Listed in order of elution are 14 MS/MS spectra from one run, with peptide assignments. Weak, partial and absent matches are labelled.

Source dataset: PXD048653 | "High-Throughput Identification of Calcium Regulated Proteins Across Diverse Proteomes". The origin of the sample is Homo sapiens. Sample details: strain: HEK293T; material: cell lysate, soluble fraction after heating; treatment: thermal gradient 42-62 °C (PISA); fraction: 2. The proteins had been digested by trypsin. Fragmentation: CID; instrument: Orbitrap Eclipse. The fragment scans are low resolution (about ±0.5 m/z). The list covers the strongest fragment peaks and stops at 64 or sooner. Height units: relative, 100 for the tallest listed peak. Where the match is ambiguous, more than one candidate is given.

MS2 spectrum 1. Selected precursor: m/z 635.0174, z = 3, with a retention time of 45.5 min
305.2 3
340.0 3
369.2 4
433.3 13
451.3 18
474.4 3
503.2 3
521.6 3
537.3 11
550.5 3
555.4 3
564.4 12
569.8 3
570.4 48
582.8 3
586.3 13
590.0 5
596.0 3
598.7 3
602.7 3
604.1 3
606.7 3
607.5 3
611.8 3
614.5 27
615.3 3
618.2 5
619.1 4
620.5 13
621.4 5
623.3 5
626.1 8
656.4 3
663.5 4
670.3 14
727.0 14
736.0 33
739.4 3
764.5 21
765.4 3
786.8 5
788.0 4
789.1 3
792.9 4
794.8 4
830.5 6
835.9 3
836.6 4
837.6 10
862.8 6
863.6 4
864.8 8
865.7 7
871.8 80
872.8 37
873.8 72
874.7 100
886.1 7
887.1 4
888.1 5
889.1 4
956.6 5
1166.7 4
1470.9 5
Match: (tmtpro)-QPGNETADTVLK(tmtpro), carrying a sodium ion in place of a proton (+21.982 Da) at an undetermined site
Certainty: 90%
Competing matches: none close
What each peak is: {"y1 +K(tmtpro)": 451.3, "y2 +L": 564.4, "y3 +V": 663.5, "y4 +T": 764.5, "y7^2+ +TAD(na)": 537.3, "y11": 1470.9, "y11^2+": 736.0, "b1 +(tmtpro)-Q": 433.3, "b5": 830.5, "b8^2+ +TAD(na)": 570.4, "b10^2+ +TV": 670.3, "b9-H2O^2+": 611.8, "b11^2+ or y11-H2O^2+": 727.0, "y4 iso1": 765.4}

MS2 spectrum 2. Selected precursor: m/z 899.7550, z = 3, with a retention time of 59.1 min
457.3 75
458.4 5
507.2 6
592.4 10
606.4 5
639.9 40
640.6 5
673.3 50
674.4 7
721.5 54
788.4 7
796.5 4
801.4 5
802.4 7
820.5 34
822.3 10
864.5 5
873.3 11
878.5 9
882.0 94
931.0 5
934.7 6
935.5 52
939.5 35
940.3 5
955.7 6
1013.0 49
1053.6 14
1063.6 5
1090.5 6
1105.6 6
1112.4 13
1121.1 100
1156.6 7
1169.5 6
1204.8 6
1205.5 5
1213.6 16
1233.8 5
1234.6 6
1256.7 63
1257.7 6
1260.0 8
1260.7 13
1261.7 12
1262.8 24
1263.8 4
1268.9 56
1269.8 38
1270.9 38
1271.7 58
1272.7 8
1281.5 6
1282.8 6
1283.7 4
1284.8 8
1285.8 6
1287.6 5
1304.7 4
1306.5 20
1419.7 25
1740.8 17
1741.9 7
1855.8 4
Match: (tmtpro)-GTELDDGIQADSGPINDTDANPR and a sodium ion in place of a proton (+21.982 Da), position not fixed by the fragments
Certainty: 90%
Competing matches: none close
What each peak is: {"y4": 457.3, "y6 +TD": 673.3, "y7 +D": 788.4, "y11": 1169.5, "y12 +S": 1256.7, "y17^2+": 882.0, "y18^2+ +D": 939.5, "y20^2+ +LD": 1053.6, "b3 +(tmtpro)-GTE": 592.4, "b5 +LD": 820.5, "b6 +D": 935.5, "b8 +GI": 1105.6, "b10 +QA": 1304.7, "b11^2+ +D(na)": 721.5, "b16^2+": 955.7, "b17^2+ +D": 1013.0, "b18^2+ +T": 1063.6, "b19^2+ +D": 1121.1, "b20^2+ +A": 1156.6, "b21^2+ +N": 1213.6, "b5-H2O": 802.4, "b10-NH3": 1287.6, "y17-H2O^2+ or y17-NH3^2+": 873.3, "y4 iso1": 458.4, "y6 iso1": 674.4, "y12 iso1": 1257.7}

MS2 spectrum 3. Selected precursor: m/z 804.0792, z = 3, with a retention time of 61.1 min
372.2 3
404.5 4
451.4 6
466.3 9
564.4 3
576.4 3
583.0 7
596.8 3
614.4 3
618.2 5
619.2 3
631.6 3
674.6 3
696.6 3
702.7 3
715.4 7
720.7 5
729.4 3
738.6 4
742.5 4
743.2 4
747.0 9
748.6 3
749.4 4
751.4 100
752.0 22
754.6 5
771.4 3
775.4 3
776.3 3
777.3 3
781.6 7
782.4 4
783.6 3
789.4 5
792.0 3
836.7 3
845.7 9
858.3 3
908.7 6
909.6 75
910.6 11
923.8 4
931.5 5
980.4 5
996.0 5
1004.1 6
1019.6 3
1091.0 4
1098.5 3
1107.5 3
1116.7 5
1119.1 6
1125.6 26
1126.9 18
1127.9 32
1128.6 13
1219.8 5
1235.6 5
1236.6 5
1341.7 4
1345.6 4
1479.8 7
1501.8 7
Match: not identified

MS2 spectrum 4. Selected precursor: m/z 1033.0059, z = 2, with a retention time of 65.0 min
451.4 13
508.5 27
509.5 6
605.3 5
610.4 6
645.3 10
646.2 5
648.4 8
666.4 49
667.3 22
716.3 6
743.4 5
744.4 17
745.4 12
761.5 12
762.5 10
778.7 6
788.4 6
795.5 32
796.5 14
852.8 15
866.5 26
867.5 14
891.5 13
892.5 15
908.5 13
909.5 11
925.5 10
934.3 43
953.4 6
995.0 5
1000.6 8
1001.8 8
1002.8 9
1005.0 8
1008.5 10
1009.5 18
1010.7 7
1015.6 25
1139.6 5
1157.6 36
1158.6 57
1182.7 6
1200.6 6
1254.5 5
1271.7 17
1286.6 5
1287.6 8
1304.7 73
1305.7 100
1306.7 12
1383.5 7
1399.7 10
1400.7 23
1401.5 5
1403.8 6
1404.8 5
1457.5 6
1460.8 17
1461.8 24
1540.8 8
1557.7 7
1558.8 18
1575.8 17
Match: VVYENGVFMC(cam)AEGTGK(tmtpro)
Certainty: 99%
Competing matches: none close
What each peak is: {"y1 +K(tmtpro)": 451.4, "y2 +G": 508.5, "y4 +GT": 666.4, "y5 +E": 795.5, "y6 +A": 866.5, "y8 +MC(cam)": 1157.6, "y9 +F": 1304.7, "y10 +V": 1403.8, "y11 +G": 1460.8, "y14^2+ +YEN": 934.3, "b5": 605.3, "b7 +GV": 761.5, "b8 +F": 908.5, "b12": 1399.7, "b14 +GT": 1557.7, "y4-H2O": 648.4, "y7-H2O": 1008.5, "y7-NH3": 1009.5, "y8-H2O": 1139.6, "y9-H2O": 1286.6, "y9-NH3": 1287.6, "b6-NH3": 645.3, "b7-H2O": 743.4, "b7-NH3": 744.4, "b8-NH3": 891.5, "b14-NH3": 1540.8, "y2 iso1": 509.5, "b6-NH3 iso1": 646.2, "y4 iso1": 667.3, "y5 iso1": 796.5, "y6 iso1": 867.5, "y7-NH3 iso1": 1010.7, "y10 iso1": 1404.8}

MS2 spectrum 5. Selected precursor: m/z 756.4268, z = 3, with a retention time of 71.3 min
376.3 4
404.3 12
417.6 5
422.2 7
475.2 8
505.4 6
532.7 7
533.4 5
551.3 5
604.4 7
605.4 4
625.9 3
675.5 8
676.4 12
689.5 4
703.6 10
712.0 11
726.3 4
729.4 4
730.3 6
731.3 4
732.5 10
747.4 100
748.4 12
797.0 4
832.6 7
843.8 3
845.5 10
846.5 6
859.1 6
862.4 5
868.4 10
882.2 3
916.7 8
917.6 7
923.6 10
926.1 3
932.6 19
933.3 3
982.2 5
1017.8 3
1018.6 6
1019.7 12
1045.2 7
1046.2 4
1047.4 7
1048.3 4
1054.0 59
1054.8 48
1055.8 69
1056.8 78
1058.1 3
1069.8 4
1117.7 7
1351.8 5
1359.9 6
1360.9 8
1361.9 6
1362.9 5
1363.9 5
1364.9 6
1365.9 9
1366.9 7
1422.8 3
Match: (tmtpro)-VTVAGLAGK(tmtpro)DPVQ(deam)C(cam)SR
Certainty: 99%
Competing matches: none close
What each peak is: {"y3 +C(cam)SR": 422.2, "y4 +Q(deam)": 551.3, "y6 +PV": 747.4, "y7 +D": 862.4, "y9 +GK(tmtpro)": 1351.8, "y9^2+": 676.4, "y10 +A": 1422.8, "y10^2+": 712.0, "y12^2+ +GL": 797.0, "y13^2+ +A": 832.6, "y14^2+ +V": 882.2, "y15^2+ +T": 932.6, "b1 +(tmtpro)-V": 404.3, "b2 +T": 505.4, "b3 +V": 604.4, "b4 +A": 675.5, "b5 +G": 732.5, "b6 +L": 845.5, "b7 +A": 916.7, "b9^2+ +GK(tmtpro)": 703.6, "b12^2+ +DPV": 859.1, "y6-H2O": 729.4, "a1": 376.3, "b13^2+ or y15-H2O^2+": 923.6, "y6 iso1": 748.4, "b6 iso1": 846.5}

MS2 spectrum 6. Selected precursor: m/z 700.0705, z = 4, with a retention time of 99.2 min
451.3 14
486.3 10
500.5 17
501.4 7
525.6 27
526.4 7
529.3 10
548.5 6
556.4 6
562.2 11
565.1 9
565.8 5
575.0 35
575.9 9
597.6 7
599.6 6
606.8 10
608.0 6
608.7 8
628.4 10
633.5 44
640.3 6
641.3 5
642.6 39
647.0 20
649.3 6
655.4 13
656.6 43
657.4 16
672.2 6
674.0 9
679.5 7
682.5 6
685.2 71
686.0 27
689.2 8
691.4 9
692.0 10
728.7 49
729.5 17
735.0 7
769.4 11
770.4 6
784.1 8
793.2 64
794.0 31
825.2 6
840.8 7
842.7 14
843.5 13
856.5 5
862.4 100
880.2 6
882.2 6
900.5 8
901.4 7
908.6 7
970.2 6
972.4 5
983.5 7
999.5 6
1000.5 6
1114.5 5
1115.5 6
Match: DVPEDVAQEMVESGYVC(cam)EGDHK(tmtpro)
Certainty: 99%
Competing matches: none close
What each peak is: {"y1 +K(tmtpro)": 451.3, "y6^2+": 525.6, "y7^2+ +V": 575.0, "y8^2+ +Y": 656.6, "y9^2+ +G": 685.2, "y10^2+ +S": 728.7, "y11^2+ +E": 793.2, "y11^3+": 529.3, "y12^2+ +V": 842.7, "y12^3+": 562.2, "y14^2+ +EM": 972.4, "y15^3+ +Q": 691.4, "b6": 655.4, "b9 +AQE": 983.5, "b10 +M": 1114.5}

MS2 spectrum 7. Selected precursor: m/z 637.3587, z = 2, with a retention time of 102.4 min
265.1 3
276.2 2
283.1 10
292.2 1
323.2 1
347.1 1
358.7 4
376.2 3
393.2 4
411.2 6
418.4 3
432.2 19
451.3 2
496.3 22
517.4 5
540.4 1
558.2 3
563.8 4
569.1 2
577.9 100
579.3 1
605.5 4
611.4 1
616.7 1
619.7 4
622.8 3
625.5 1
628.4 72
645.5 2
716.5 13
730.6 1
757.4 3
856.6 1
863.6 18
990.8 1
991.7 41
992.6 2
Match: (tmtpro)-LVQAFQYT
Certainty: 99%
Competing matches: none close
What each peak is: {"y2 +YT": 283.1, "y3 +Q": 411.2, "y4 +F": 558.2, "y6 +QA": 757.4, "b1 +(tmtpro)-L": 418.4, "b2 +V": 517.4, "b3 +Q": 645.5, "b4 +A": 716.5, "b5 +F": 863.6, "b6 +Q": 991.7, "y2-H2O": 265.1, "y3-H2O": 393.2, "precursor-H2O^2+": 628.4, "b6 iso1": 992.6}

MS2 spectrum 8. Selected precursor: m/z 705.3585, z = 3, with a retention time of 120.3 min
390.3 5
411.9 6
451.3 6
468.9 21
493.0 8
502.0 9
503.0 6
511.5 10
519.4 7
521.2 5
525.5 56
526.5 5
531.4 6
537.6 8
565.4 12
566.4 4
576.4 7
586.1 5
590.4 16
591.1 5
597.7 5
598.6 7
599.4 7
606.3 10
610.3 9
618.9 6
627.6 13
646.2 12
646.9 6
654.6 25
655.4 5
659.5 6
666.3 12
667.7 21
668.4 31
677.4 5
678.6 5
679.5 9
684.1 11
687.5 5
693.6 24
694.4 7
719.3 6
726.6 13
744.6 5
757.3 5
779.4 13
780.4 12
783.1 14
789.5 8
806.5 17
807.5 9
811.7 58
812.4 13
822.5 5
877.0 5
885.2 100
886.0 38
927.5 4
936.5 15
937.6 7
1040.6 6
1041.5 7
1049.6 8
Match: (tmtpro)-NWNSPVANFIM(ox)ESQR with an M+1 precursor
Certainty: 55%
Competing matches: another sequence or form 45%
What each peak is: {"y4": 519.4, "y5 +M(ox)": 666.3, "y6 +I": 779.4, "y8 +NF": 1040.6, "y11^2+ +PVA": 654.6, "b3 +(tmtpro)-NWN": 719.3, "b4 +S": 806.5, "b7^2+ +PVA": 537.6, "b4 iso1": 807.5}

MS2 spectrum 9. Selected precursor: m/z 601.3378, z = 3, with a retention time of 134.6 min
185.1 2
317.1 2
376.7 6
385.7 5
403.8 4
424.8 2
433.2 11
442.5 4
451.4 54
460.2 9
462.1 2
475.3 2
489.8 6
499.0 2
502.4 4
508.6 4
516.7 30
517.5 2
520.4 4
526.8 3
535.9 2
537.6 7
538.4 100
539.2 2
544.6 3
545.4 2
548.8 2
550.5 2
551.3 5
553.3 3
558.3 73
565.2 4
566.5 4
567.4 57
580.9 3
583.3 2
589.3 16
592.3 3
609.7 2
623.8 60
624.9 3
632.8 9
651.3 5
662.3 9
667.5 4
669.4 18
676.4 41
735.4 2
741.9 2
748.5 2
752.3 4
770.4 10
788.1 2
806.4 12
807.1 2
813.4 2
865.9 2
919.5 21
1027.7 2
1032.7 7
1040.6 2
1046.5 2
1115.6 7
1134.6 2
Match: (tmtpro)-WDEALLTMSK(tmtpro)
Certainty: 99%
Competing matches: none close
What each peak is: {"y1 +K(tmtpro)": 451.4, "y2 +S": 538.4, "y3 +M": 669.4, "y4 +T": 770.4, "y4^2+": 385.7, "y5^2+ +L": 442.5, "b3 +(tmtpro)-WDE": 735.4, "b4 +A": 806.4, "b5 +L": 919.5, "b5^2+": 460.2, "b6 +L": 1032.7, "b6^2+": 516.7, "b7^2+ +T": 567.4, "b8^2+ +M": 632.8, "b9^2+ +S": 676.4, "y2-H2O": 520.4, "y6-H2O^2+": 489.8, "b2-NH3": 589.3, "b7-H2O": 1115.6, "b7-H2O^2+": 558.3, "b8-H2O^2+": 623.8, "b9-H2O^2+": 667.5, "y5-H2O^2+ or y1-H2O": 433.2, "y2 iso1": 539.2}

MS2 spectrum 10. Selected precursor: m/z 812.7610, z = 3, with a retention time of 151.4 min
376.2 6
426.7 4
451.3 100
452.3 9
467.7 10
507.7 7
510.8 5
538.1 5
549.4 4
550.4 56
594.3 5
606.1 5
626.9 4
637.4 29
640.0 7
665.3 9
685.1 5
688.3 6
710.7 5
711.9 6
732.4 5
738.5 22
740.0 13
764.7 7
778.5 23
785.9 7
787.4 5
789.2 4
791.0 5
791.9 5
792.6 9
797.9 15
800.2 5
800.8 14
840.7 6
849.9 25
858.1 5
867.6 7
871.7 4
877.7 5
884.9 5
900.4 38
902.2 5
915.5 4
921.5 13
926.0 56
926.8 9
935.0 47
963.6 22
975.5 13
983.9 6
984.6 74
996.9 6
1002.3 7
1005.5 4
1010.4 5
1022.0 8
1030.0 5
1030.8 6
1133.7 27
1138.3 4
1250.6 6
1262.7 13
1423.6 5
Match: (tmtpro)-AW(diox)ALGQGLEC(cam)FETSVK(tmtpro)
Certainty: 90%
Competing matches: none close
What each peak is: {"y1 +K(tmtpro)": 451.3, "y2 +V": 550.4, "y3 +S": 637.4, "y4 +T": 738.5, "y5 +E": 867.6, "b1 +(tmtpro)-A": 376.2, "b2 +W(diox)": 594.3, "b3 +A": 665.3, "b4 +L": 778.5, "b6 +GQ": 963.6, "b8 +GL": 1133.7, "b9 +E": 1262.7, "b10^2+ +C(cam)": 711.9, "b12^2+ +FE": 849.9, "b13^2+ +T": 900.4, "y11-H2O^2+": 792.6, "y15-H2O^2+": 1022.0, "b14-H2O^2+": 935.0, "b15-H2O^2+": 984.6, "y1 iso1": 452.3}

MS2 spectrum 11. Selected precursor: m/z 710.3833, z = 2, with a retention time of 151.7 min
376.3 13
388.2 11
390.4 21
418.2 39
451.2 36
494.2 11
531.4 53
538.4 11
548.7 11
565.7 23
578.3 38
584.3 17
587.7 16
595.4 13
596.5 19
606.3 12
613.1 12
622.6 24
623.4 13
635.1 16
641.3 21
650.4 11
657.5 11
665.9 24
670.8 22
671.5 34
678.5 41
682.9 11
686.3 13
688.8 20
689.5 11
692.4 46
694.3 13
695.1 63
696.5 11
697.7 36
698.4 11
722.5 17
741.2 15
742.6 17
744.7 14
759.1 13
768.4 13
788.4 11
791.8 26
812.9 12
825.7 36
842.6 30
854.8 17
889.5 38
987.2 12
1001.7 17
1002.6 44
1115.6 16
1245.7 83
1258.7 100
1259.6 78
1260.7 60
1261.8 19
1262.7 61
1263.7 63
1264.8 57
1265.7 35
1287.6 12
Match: (tmtpro)-LLFFW(diox)SDR
Certainty: 85%
Competing matches: another sequence or form 15%
What each peak is: {"y4": 595.4, "y6 +FF": 889.5, "y7 +L": 1002.6, "b1 +(tmtpro)-L": 418.2, "b2 +L": 531.4, "b3 +F": 678.5, "b4 +F": 825.7, "b7 +W(diox)SD": 1245.7, "a1": 390.4}

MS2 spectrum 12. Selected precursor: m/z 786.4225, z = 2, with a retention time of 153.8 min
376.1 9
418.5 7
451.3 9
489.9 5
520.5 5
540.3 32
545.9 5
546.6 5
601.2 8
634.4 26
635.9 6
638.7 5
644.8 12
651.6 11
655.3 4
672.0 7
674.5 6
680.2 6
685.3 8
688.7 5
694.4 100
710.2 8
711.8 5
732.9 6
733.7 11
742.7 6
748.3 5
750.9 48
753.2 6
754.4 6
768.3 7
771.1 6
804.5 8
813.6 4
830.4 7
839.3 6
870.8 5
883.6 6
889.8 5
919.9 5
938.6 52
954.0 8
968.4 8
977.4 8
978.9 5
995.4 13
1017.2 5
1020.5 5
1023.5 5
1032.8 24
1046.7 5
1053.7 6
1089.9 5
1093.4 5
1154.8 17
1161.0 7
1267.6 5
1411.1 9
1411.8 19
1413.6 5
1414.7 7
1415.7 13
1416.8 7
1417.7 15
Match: (tmtpro)-ITDVALDFW(diox)R
Certainty: 85%
Competing matches: another sequence or form 15%
What each peak is: {"y3 +FW(diox)R": 540.3, "y4 +D": 655.3, "y5 +L": 768.3, "y6 +A": 839.3, "y7 +V": 938.6, "y8 +D": 1053.7, "y9 +T": 1154.8, "b1 +(tmtpro)-I": 418.5, "b3 +TD": 634.4, "b4 +V": 733.7, "b5 +A": 804.5, "b7 +LD": 1032.8, "y2-NH3 or y5-H2O^2+": 376.1}

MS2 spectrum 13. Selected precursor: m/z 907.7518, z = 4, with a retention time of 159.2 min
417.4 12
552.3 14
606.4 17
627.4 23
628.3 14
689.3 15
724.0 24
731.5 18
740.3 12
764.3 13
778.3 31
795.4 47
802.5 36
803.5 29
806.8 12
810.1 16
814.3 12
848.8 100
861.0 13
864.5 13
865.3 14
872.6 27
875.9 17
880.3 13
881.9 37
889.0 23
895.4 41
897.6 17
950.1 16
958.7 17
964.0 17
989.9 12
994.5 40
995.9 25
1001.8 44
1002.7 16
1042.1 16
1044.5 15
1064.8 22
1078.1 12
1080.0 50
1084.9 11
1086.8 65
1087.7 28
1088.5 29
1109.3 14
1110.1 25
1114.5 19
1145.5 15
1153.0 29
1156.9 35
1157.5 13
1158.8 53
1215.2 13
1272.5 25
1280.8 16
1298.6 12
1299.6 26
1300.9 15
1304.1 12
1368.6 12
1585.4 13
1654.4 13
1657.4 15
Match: none found

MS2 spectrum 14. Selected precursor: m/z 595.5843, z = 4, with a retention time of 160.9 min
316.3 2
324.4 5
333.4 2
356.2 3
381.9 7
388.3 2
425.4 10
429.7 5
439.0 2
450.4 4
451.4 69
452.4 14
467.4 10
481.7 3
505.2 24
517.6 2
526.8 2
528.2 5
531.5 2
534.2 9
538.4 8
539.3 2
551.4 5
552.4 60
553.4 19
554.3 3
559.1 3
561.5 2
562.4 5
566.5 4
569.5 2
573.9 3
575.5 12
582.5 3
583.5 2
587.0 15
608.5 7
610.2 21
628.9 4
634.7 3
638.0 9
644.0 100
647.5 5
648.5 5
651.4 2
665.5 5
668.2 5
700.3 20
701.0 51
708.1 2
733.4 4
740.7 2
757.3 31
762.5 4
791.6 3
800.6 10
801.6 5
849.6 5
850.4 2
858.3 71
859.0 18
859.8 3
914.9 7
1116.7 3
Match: (tmtpro)-N(deam)GGLGHM(ox)NIALLSDLTK(tmtpro)
Certainty: 90%
Competing matches: none close
What each peak is: {"y1 +K(tmtpro)": 451.4, "y2 +T": 552.4, "y3 +L": 665.5, "b3 +(tmtpro)-N(deam)GG": 534.2, "b9^2+": 608.5, "b10^2+ +A": 644.0, "b11^2+ +L": 700.3, "b12^2+ +L": 757.3, "b13^2+ +S": 800.6, "b14^2+ +D": 858.3, "y4-H2O": 762.5, "y1 iso1": 452.4, "y2 iso1": 553.4}